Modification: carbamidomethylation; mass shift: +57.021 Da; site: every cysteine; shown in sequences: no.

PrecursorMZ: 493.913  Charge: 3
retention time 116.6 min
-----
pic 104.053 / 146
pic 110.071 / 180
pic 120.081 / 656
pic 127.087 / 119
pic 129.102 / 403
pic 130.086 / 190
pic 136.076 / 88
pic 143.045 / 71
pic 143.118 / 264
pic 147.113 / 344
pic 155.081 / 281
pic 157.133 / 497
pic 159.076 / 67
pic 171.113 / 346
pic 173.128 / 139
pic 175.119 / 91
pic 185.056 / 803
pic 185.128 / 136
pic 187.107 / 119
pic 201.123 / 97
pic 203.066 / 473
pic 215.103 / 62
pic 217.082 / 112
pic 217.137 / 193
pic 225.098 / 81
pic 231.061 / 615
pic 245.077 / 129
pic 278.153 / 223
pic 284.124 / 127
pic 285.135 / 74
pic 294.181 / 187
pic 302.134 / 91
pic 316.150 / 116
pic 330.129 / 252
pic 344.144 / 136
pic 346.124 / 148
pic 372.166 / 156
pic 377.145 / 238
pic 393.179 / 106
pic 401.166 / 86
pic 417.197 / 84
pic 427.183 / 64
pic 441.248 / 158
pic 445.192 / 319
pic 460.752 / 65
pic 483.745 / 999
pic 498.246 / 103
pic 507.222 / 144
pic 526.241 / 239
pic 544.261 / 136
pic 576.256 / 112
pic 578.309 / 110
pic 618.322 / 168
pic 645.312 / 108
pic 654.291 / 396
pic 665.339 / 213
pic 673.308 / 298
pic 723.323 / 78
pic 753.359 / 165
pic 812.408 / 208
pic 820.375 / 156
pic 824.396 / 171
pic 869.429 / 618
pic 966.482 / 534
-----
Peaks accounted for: Imm-H = 110.071; Imm-F = 120.081; int(PG-CO) = 127.087; y1-H2O = 129.102; y1-NH3 = 130.086; int(VA-CO) = 143.118; y1 = 147.113; int(PG) = 155.081; int(AL-CO) = 157.133; int(VA) = 171.113; int(AL) = 185.128; int(DV-CO) = 187.107; a2 = 203.066; int(DV) = 215.103; int(SH) = 225.098; b2 = 231.061; int(HF) = 285.135; y2 = 294.181; a3 = 302.134; b3 = 330.129; int(FSH) = 372.166; b4 = 401.166; y3 = 441.248; y8++ = 483.745; int(PGFSH) = 526.241; y4 = 578.309; y5 = 665.339; int(PGFSHF) = 673.308; y6 = 812.408; y7 = 869.429; y8 = 966.482
Assignment: DDVALPGFSHFFK
Certainty: very high
Chemical formula: C71H98N16O19 | Intensity explained: 63% | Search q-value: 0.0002

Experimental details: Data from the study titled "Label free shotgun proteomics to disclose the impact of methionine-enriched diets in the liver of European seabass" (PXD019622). Sample source (organism): Dicentrarchus labrax. Conditions of this sample: material: liver; time: 85 days of feeding. Proteins were proteolysed with trypsin. Data were collected on Q Exactive.